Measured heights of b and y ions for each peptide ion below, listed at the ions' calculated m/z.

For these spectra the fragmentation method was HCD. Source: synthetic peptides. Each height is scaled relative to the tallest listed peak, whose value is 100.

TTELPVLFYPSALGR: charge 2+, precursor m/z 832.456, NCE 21
203.103 7.8 [b2+]
332.145 41.7 [b3+]
445.229 44.2 [b4+]
542.282 6.3 [b5+]
600.346 26.0 [y6+]
610.345 63.1 [y11++]
641.350 13.7 [b6+]
666.887 15.3 [y12++]
754.435 16.1 [b7+]
763.410 34.9 [y7+]
901.503 13.1 [b8+]
910.478 39.0 [y8+]
1023.562 23.2 [y9+]
1064.566 8.5 [b9+]
1122.631 7.3 [y10+]
1219.683 100.0 [y11+]
1332.767 5.5 [y12+]

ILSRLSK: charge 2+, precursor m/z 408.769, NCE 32
147.113 5.4 [y1+]
227.175 7.6 [b2+]
234.145 3.7 [y2+]
295.685 0.6 [y5++]
314.207 0.2 [b3+]
347.229 1.8 [y3+]
352.227 11.3 [y6++]
470.309 4.7 [b4+]
503.330 2.2 [y4+]
583.393 1.8 [b5+]
590.362 100.0 [y5+]
670.425 6.3 [b6+]
703.446 93.8 [y6+]

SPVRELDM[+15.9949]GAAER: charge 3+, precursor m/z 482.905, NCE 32
175.119 46.9 [y1+]
185.092 15.1 [b2+]
188.103 1.2 [y3++]
223.622 1.6 [y4++]
285.156 5.2 [b5++]
304.162 7.9 [y2+]
325.650 7.8 [y6++]
375.199 65.4 [y3+]
399.211 19.8 [b7++]
446.236 34.8 [y4+]
472.729 5.5 [b8++]
501.240 3.8 [b9++]
503.257 100.0 [y5+]
582.277 23.8 [y10++]
631.812 48.2 [y11++]
650.293 16.1 [y6+]
680.338 15.5 [y12++]
682.388 18.3 [b6+]
765.320 6.9 [y7+]
797.415 44.1 [b7+]
944.451 1.6 [b8+]
1001.472 2.3 [b9+]

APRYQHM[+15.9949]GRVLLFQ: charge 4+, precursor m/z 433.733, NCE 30
147.076 30.0 [y1+]
294.145 2.8 [y2+]
308.664 0.9 [b5++]
325.198 0.8 [b3+]
371.851 8.2 [b9+++]
377.193 10.3 [b6++]
404.873 18.4 [b10+++]
442.568 78.9 [b11+++]
450.711 3.9 [b7++]
480.263 33.8 [b12+++]
488.262 0.8 [b4+]
529.286 2.4 [b13+++]
557.272 6.6 [b9++]
606.806 17.4 [b10++]
616.320 5.7 [b5+]
622.832 1.8 [y10++]
663.348 100.0 [b11++]
719.890 77.1 [b12++]
753.379 0.8 [b6+]
793.425 3.2 [b13++]

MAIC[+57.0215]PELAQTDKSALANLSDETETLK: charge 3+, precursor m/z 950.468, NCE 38
147.113 15.9 [y1+]
203.085 100.0 [b2+]
260.197 11.0 [y2+]
316.169 37.9 [b3+]
361.245 20.4 [y3+]
476.200 3.8 [b4+]
490.287 9.6 [y4+]
591.335 12.0 [y5+]
720.377 14.0 [y6+]
835.404 11.5 [y7+]
922.436 24.9 [y8+]
1035.520 11.8 [y9+]
1149.563 12.8 [y10+]
1220.600 14.3 [y11+]
1333.685 10.1 [y12+]
1404.722 6.7 [y13+]
1491.754 8.5 [y14+]

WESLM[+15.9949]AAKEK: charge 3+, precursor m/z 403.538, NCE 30
147.113 27.9 [y1+]
238.147 5.0 [y4++]
273.666 7.4 [y5++]
276.155 25.4 [y2+]
316.129 9.1 [b2+]
347.184 25.3 [y6++]
403.161 6.6 [b3+]
403.726 21.5 [y7++]
404.250 36.0 [y3+]
447.242 20.5 [y8++]
475.287 47.3 [y4+]
511.763 14.7 [y9++]
516.245 2.5 [b4+]
546.325 100.0 [y5+]
693.360 48.0 [y6+]
806.444 8.1 [y7+]
893.476 4.5 [y8+]

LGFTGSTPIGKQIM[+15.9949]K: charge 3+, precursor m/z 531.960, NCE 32
147.113 11.5 [y1+]
171.113 28.9 [b2+]
294.148 19.0 [y2+]
318.181 10.5 [b3+]
360.707 2.1 [y6++]
407.232 6.6 [y3+]
417.249 0.8 [y7++]
419.229 5.8 [b4+]
465.776 59.6 [y8++]
516.299 15.9 [y9++]
535.291 8.7 [y4+]
559.816 8.3 [y10++]
588.326 74.8 [y11++]
638.850 100.0 [y12++]
663.386 4.8 [y5+]
712.384 30.7 [y13++]
720.407 32.5 [y6+]
724.384 1.0 [b14++]
740.895 70.9 [y14++]
833.491 6.8 [y7+]
930.544 75.7 [y8+]
1031.592 9.0 [y9+]
1118.624 3.8 [y10+]
1175.645 6.7 [y11+]
1187.642 2.9 [b12+]
1276.693 2.2 [y12+]

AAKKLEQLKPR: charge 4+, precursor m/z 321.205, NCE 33
136.589 2.8 [y2++]
143.081 5.6 [b2+]
175.119 49.1 [y1+]
200.139 6.3 [b4++]
200.637 0.7 [y3++]
272.172 100.0 [y2+]
321.203 1.8 [b6++]
321.208 1.8 [y5++]
380.580 2.5 [y9+++]
385.232 1.4 [b7++]
385.730 6.0 [y6++]
399.271 1.2 [b4+]
400.267 29.8 [y3+]
404.259 2.7 [y10+++]
442.272 9.3 [y7++]
506.319 25.3 [y8++]
512.355 1.8 [b5+]
513.351 30.0 [y4+]
570.367 4.1 [y9++]
641.398 22.8 [b6+]
641.409 22.8 [y5+]
769.457 1.0 [b7+]
770.452 31.6 [y6+]
883.536 22.3 [y7+]
1011.631 1.0 [y8+]

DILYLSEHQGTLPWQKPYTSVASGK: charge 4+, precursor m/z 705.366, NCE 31
147.113 12.2 [y1+]
204.134 9.1 [y2+]
229.118 100.0 [b2+]
291.166 11.0 [y3+]
342.202 35.9 [b3+]
362.203 10.5 [y4+]
455.237 4.8 [y9++]
461.272 2.8 [y5+]
483.589 7.6 [y13+++]
505.266 8.5 [b4+]
519.285 14.0 [y10++]
521.284 2.8 [y14+++]
548.304 3.5 [y6+]
550.275 2.2 [b9++]
583.314 3.9 [y11++]
649.352 20.8 [y7+]
662.346 7.8 [y18+++]
676.354 7.1 [y12++]
724.880 41.3 [y13++]
734.371 24.4 [y20+++]
734.378 24.4 [b13++]
772.066 37.7 [y21+++]
781.422 4.4 [y14++]
812.415 5.7 [y8+]
826.420 48.9 [y22+++]
827.417 25.2 [b14++]
860.457 13.4 [y16++]
864.115 60.2 [y23+++]
872.443 4.0 [b23+++]
909.468 78.5 [y9+]
924.486 10.5 [y17++]
993.016 7.9 [y18++]
1037.563 12.1 [y10+]
1101.053 7.0 [y20++]
1157.595 6.0 [y21++]
1165.621 5.6 [y11+]

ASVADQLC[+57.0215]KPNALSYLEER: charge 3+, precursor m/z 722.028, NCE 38
159.076 17.4 [b2+]
175.119 35.4 [y1+]
258.145 16.1 [b3+]
304.162 19.5 [y2+]
329.182 6.6 [b4+]
433.204 5.5 [y3+]
546.288 8.2 [y4+]
596.304 4.4 [y10++]
660.351 9.8 [y11++]
709.352 10.5 [y5+]
740.367 4.0 [y12++]
796.384 31.8 [y6+]
909.468 11.9 [y7+]
953.970 5.1 [y16++]
980.505 11.2 [y8+]
1094.548 7.8 [y9+]
1191.600 100.0 [y10+]
1319.695 10.8 [y11+]
1479.726 3.9 [y12+]